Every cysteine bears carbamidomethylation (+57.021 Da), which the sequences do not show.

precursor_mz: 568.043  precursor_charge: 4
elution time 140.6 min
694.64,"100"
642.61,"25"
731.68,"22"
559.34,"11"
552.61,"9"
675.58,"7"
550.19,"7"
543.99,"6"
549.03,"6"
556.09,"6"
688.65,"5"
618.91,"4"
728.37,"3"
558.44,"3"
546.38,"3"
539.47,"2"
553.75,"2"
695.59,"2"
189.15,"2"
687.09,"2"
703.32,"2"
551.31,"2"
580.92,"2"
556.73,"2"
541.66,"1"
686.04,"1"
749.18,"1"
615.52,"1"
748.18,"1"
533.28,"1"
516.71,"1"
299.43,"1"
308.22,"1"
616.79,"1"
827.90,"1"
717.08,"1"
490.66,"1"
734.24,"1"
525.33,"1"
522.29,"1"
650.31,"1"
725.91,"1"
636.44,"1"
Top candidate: unidentified
Neutral mass: 2268.143 Da

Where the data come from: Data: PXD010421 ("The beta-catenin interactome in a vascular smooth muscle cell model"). Organism(s): Rattus norvegicus. Recorded for this sample: strain: A10 (ATCC CRL-1476); material: aortic vascular smooth muscle cells; medium: high glucose DMEM with 10% fetal bovine serum; treatment: rabbit serum control pull-down; extract: immunoprecipitate eluate. For digestion, trypsin was used. Instrument = LTQ Orbitrap Elite; fragmentation = CID. Fragment m/z values are accurate only to about 0.5.